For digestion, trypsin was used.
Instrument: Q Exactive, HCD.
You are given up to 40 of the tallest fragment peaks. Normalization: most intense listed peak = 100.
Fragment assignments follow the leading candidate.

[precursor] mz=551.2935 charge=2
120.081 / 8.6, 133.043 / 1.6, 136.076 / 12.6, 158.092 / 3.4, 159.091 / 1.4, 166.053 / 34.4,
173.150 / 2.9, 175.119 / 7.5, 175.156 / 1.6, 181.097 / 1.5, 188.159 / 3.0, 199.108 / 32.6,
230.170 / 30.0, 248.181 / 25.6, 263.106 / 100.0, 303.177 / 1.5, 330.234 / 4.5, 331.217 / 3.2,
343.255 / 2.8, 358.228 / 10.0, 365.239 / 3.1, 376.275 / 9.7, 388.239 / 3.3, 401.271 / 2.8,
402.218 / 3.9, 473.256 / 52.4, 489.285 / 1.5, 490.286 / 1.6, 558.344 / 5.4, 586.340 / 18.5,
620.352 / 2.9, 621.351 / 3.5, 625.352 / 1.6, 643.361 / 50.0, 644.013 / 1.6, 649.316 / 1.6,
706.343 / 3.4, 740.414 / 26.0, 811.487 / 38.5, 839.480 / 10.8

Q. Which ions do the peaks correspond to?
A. 166.053 -> y1+; 199.108 -> y2-CH4SO+; 230.170 -> whole tag; 263.106 -> y2+; 330.234 -> a1+; 358.228 -> b1+; 473.256 -> b2+; 558.344 -> a3+; 586.340 -> b3+; 625.352 -> b4-H2O+; 643.361 -> b4+; 740.414 -> b5+; 811.487 -> a6+; 839.480 -> b6+

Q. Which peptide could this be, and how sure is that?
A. (tmt)-QDLGPVPM(ox), 99%
Another precursor seems to contribute: (tmt)-TGTC(cam)GYC(cam)GLQFR (3+), giving 175.119 -> y1+; 388.239 -> b2+; 489.285 -> b3+; 620.352 -> y5+; 649.316 -> b4+; 706.343 -> b5+